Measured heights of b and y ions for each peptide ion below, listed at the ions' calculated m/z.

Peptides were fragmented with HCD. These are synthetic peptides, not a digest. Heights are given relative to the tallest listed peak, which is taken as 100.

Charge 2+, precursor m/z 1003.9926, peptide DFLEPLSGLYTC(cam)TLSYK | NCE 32
• 263.103,100 [b2]
• 1502.756,42 [y13]
• 376.187,38 [b3]
• 1292.619,26 [y11]
• 1035.482,23 [y8]
• 751.882,19 [y13^2]
• 872.418,18 [y7]
• 1205.587,18 [y10]
• 397.208,13 [y3]
• 505.229,9 [b4]
• 771.371,9 [y6]
• 310.176,6 [y2]
• 611.340,6 [y5]
• 1148.566,6 [y9]
• 1405.703,6 [y12]
• 147.113,5 [y1]
• 510.292,5 [y4]
• 1631.799,4 [y14]
• 715.366,2 [b6]
• 802.398,2 [b7]
• 602.282,1 [b5]

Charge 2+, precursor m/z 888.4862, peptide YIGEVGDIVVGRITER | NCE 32
• 521.822,100 [y9^2]
• 657.380,40 [y12^2]
• 175.119,37 [y1]
• 750.412,16 [y14^2]
• 277.155,13 [b2]
• 1601.853,12 [b15]
• 1042.637,11 [y9]
• 734.336,10 [b7]
• 463.219,8 [b4]
• 1214.685,8 [y11]
• 405.209,7 [y3]
• 731.416,7 [y6]
• 334.176,6 [b3]
• 518.293,6 [y4]
• 806.954,6 [y15^2]
• 579.336,5 [y10^2]
• 607.846,5 [y11^2]
• 721.902,5 [y13^2]
• 929.553,5 [y8]
• 1258.679,4 [b12]

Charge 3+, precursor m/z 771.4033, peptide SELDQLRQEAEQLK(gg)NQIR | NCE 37
• 217.082,100 [b2]
• 772.442,73 [y5]
• 530.305,68 [y4]
• 992.022,61 [y15^2]
• 1048.564,56 [y16^2]
• 175.119,52 [y1]
• 885.526,47 [y6]
• 934.508,45 [y14^2]
• 1013.585,28 [y7]
• 1299.618,23 [b11]
• 813.937,20 [y12^2]
• 870.479,20 [y13^2]
• 1099.538,19 [b9]
• 1142.628,19 [y8]
• 288.203,16 [y2]
• 416.262,15 [y3]
• 1213.665,13 [y9]
• 842.437,12 [b7]
• 1170.575,10 [b10]
• 330.166,9 [b3]
• 1427.676,8 [b12]
• 445.193,7 [b4]
• 1342.707,5 [y10]
• 1470.766,5 [y11]
• 443.267,4 [y6^2]
• 573.251,3 [b5]
• 585.791,3 [b10^2]
• 686.336,3 [b6]
• 1113.085,3 [y17^2]
• 1540.760,3 [b13]
• 386.725,2 [y5^2]
• 485.751,2 [b8^2]
• 550.273,2 [b9^2]
• 650.312,2 [b11^2]

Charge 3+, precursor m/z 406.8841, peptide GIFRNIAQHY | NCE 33
• 319.140,100 [y2]
• 524.770,77 [y8^2]
• 588.325,33 [b5]
• 518.236,24 [y4]
• 171.113,18 [b2]
• 182.081,11 [y1]
• 474.282,11 [b4]
• 447.199,6 [y3]
• 451.236,6 [y7^2]
• 701.409,5 [b6]
• 745.363,4 [y6]
• 631.320,2 [y5]
• 318.181,1 [b3]

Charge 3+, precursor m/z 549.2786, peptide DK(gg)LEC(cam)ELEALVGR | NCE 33
• 644.373,100 [y6]
• 515.330,98 [y5]
• 889.372,49 [b6]
• 331.209,46 [y3]
• 444.293,45 [y4]
• 232.140,27 [y2]
• 757.457,22 [y7]
• 760.329,14 [b5]
• 1002.456,14 [b7]
• 600.299,13 [b4]
• 358.172,10 [b2]
• 471.256,10 [b3]
• 175.119,8 [y1]
• 1202.536,6 [b9]
• 445.190,5 [b6^2]
• 886.499,5 [y8]
• 1131.499,5 [b8]
• 566.253,3 [b8^2]
• 222.650,2 [y4^2]
• 501.732,2 [b7^2]
• 1046.530,2 [y9]
• 258.169,1 [y5^2]
• 380.668,1 [b5^2]
• 1315.620,1 [b10]

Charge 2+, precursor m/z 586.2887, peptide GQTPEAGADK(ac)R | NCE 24
• 443.225,100 [y8^2]
• 885.442,93 [y8]
• 493.749,46 [y9^2]
• 287.135,34 [b3]
• 186.087,28 [b2]
• 986.490,17 [y9]
• 588.310,16 [y5]
• 659.347,11 [y6]
• 345.224,9 [y2]
• 788.390,6 [y7]
• 460.251,3 [y3]
• 531.289,3 [y4]
• 584.267,3 [b6]

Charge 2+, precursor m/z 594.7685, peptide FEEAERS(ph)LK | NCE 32
• 277.118,100 [b2]
• 147.113,53 [y1]
• 406.161,23 [b3]
• 912.419,19 [y7]
• 783.376,16 [y6]
• 260.197,15 [y2]
• 456.713,9 [y7^2]
• 477.198,7 [b4]
• 521.234,7 [y8^2]
• 583.296,6 [y4]
• 762.342,6 [b6]
• 1041.461,6 [y8]
• 521.716,5 [b8^2]

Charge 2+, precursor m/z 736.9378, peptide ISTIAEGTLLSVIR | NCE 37
• 1058.620,100 [y10]
• 858.541,62 [y8]
• 987.583,54 [y9]
• 1171.704,17 [y11]
• 175.119,16 [y1]
• 474.303,15 [y4]
• 587.388,14 [y5]
• 700.472,13 [y6]
• 302.171,12 [b3]
• 801.519,11 [y7]
• 1272.752,8 [y12]
• 1359.784,8 [y13]
• 201.123,6 [b2]
• 387.271,6 [y3]
• 288.203,5 [y2]

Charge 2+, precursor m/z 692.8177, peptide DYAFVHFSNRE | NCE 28
• 789.364,100 [y6]
• 350.135,93 [b3]
• 652.305,57 [y5]
• 395.186,48 [y6^2]
• 279.098,44 [b2]
• 888.432,40 [y7]
• 553.773,36 [y9^2]
• 497.203,35 [b4]
• 518.254,30 [y8^2]
• 505.237,29 [y4]
• 635.304,24 [y10^2]
• 1035.501,18 [y8]
• 444.720,17 [y7^2]
• 733.330,12 [b6]
• 1106.538,10 [y9]
• 596.271,9 [b5]
• 619.291,6 [b10^2]
• 418.204,5 [y3]
• 880.399,5 [b7]
• 148.060,2 [y1]
• 304.162,2 [y2]